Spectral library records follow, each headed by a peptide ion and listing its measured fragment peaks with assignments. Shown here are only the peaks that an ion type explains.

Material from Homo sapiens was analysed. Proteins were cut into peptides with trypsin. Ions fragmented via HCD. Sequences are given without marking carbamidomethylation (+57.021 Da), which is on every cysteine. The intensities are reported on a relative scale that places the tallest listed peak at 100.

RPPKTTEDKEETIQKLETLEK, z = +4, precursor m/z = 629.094
129.103 = 65 = y1-H2O
130.087 = 23 = y1-NH3
147.113 = 37 = y1
197.129 = 24 = int. TI-H2O
215.140 = 100 = int. TI
243.134 = 45 = int. LE
258.146 = 19 = y2-H2O
479.312 = 19 = b4
486.277 = 26 = y8-NH3 2+
490.286 = 23 = y4
527.287 = 25 = b9 2+
619.335 = 31 = y5
624.591 = 33 = parent-H2O 4+
624.839 = 53 = parent-NH3 4+
625.089 = 81 = parent-NH3 4+ M+1
656.335 = 20 = b11 2+
697.849 = 31 = b12-H2O 2+
706.860 = 20 = b12 2+
732.409 = 66 = y6
754.405 = 20 = b13-H2O 2+
763.396 = 37 = b13 2+
827.424 = 25 = b14 2+
860.510 = 45 = y7
925.480 = 18 = b8
988.572 = 17 = y8
P(correct): 0.99